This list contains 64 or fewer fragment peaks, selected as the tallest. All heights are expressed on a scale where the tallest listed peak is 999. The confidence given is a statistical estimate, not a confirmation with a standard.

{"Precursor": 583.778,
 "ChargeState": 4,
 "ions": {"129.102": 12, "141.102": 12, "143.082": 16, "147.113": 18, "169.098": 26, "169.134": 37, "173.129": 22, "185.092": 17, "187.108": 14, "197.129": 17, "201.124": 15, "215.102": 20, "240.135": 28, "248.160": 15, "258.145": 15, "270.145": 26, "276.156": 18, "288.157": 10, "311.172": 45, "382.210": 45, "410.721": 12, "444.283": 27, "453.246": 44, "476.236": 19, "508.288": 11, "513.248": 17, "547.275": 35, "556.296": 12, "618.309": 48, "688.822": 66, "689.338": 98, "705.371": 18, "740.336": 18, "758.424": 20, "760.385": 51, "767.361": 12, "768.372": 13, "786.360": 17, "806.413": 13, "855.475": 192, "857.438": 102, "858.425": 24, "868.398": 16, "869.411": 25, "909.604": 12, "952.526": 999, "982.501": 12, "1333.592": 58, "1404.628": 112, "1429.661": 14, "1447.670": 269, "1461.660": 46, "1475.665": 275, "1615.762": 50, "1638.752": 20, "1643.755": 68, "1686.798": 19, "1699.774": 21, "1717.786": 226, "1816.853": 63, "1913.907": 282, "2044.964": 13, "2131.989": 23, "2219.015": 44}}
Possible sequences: no confident match
Observed mass: 2331.083 Da

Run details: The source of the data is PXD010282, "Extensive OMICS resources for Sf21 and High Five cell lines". Species in the dataset: Spodoptera frugiperda and Trichoplusia ni. Conditions of this sample: strain: High Five; material: cells; extract: tryptic peptides, high pH reversed-phase prefractionated; method: MaxQuant Andromeda peak list, HCD FTMS. For digestion, trypsin was used. The software merged each recognised isotope cluster into one peak at charge 1.